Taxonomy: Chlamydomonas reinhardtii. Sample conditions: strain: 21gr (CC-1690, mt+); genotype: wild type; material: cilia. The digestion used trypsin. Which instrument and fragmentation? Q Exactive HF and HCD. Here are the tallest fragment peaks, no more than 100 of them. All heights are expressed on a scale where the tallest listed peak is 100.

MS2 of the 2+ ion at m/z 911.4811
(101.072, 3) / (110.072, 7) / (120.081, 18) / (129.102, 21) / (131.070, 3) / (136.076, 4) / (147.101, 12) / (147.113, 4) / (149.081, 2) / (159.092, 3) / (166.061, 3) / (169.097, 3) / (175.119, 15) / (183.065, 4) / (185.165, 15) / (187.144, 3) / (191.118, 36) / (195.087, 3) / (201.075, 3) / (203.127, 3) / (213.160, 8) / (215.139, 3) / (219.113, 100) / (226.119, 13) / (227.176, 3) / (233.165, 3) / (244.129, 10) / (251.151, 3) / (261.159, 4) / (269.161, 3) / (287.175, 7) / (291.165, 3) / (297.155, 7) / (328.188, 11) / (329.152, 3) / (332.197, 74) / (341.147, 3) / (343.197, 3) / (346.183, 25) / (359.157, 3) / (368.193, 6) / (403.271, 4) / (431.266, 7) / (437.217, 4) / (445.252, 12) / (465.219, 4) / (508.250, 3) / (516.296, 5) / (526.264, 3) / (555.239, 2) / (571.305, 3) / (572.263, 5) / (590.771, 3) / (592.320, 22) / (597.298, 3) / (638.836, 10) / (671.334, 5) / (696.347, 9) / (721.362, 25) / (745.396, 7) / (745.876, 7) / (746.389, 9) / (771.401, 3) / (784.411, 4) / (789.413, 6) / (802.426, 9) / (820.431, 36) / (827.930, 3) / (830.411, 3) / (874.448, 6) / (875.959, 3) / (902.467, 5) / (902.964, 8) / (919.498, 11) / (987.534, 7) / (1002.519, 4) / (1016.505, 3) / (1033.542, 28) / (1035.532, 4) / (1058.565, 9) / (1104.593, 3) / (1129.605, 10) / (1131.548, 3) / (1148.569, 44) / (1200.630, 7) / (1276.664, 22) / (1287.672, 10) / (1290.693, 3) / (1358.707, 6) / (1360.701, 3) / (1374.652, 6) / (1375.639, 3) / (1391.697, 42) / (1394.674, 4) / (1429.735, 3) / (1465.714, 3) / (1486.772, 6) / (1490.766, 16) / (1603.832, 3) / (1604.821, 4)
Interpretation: AFLVDKDNVVEFVGNR (0.99)
Modifications: none
Chemical formula: C82H128N22O25
Calculated mass: 1820.9421 Da
Precursor mass error: +3.0 ppm
Protein match: Calcium-transporting ATPase (CHLRE_02g145100v5, A0A2K3E3U6)
Species: Chlamydomonas reinhardtii
Neutral mass: 1820.948 Da
Marked peaks: b2 at 219.113; b3 at 332.197; y10 at 1148.569; y12 at 1391.697; y7 at 820.431; a2 at 191.118; y9 at 1033.542; y3 at 346.183; y6 at 721.362; y11 at 1276.664; y5 at 592.320; imm(F) at 120.081; y13 at 1490.766; internal LV-CO at 185.165; y1 at 175.119; y4 at 445.252; internal LVD at 328.188; y8 at 919.498; y11²⁺ at 638.836; internal DK at 244.129; y12²⁺ at 696.347; y14²⁺ at 802.426; internal LV at 213.160; precursor-NH3²⁺ at 902.964; b4 at 431.266; y13²⁺ at 745.876; y12-NH3 at 1374.652; b7 at 789.413; precursor-H2O²⁺ at 902.467; internal FL at 261.159; a4 at 403.271; y14 13C at 1604.821; b9 at 1002.519; b7-H2O at 771.401; y15²⁺ at 875.959; internal DKD at 359.157; internal VDK at 343.197; internal FL-CO at 233.165; y10-NH3 at 1131.548; y14 at 1603.832